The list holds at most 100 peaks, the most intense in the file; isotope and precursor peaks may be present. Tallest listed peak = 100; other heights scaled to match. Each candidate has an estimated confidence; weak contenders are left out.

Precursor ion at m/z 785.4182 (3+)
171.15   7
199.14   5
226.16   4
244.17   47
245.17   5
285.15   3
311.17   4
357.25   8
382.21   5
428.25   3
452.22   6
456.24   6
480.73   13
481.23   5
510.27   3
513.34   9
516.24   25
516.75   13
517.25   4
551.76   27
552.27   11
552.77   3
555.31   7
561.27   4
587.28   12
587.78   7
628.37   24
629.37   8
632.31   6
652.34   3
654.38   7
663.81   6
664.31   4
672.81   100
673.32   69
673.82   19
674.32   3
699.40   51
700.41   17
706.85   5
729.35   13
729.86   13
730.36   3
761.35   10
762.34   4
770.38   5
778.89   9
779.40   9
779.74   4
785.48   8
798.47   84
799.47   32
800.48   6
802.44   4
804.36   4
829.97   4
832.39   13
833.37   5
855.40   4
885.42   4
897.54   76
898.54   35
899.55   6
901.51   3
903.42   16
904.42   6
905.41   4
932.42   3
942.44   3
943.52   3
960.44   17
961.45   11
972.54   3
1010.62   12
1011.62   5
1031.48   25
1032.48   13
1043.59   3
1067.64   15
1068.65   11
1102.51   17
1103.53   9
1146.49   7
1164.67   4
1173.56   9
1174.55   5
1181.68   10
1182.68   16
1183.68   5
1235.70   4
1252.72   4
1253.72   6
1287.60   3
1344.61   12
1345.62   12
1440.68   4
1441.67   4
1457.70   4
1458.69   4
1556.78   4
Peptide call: VVGSM[+15.9949]AAEAAGAAANGLVVAN[+0.9840]GVIPK - confident, 99%
Calculated monoisotopic mass: 2353.2311 Da
Precursor mass error: +0.7 ppm
Bond coverage: 19 of 25
From protein: NMT1/THI5 like protein (FEAC_16880, A0A0D8FTJ8)
Species: Ferrimicrobium acidiphilum
Neutral mass: 2353.233 Da
Stretches of unproven order: G3-A6, G22-V23, P25-K26
Labelled peaks: 171.15 a2; 199.14 b2; 226.16 y2-18; 244.17 y2; 245.17 y2 iso1; 285.15 NGL internal; 357.25 y3; 513.34 y5; 561.27 b6; 628.37 y6; 629.37 y6 iso1; 632.31 b7; 699.40 y7; 700.41 y7 iso1; 761.35 b8; 798.47 y8; 799.47 y8 iso1; 800.48 y8 iso2; 832.39 b9; 885.42 b10-18; 897.54 y9; 898.54 y9 iso1; 899.55 y9 iso2; 903.42 b10; 942.44 b11-18; 960.44 b11; 961.45 b11 iso1; 1010.62 y10; 1011.62 y10 iso1; 1031.48 b12; 1032.48 b12 iso1; 1067.64 y11; 1068.65 y11 iso1; 1102.51 b13; 1103.53 b13 iso1; 1164.67 y12-17; 1173.56 b14; 1181.68 y12; 1235.70 y13-17; 1252.72 y13; 1253.72 y13 iso1; 1287.60 b15; 1344.61 b16; 1345.62 b16 iso1; 1440.68 b17-17; 1457.70 b17; 1556.78 b18

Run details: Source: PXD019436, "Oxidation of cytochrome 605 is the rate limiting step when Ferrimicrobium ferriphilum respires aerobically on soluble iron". Material from Ferrimicrobium acidiphilum DSM 19497 was analysed. Sample details: strain: DSM 19497; material: cells. Digestion of the proteins employed trypsin. How were the spectra acquired? On Orbitrap Fusion, using HCD.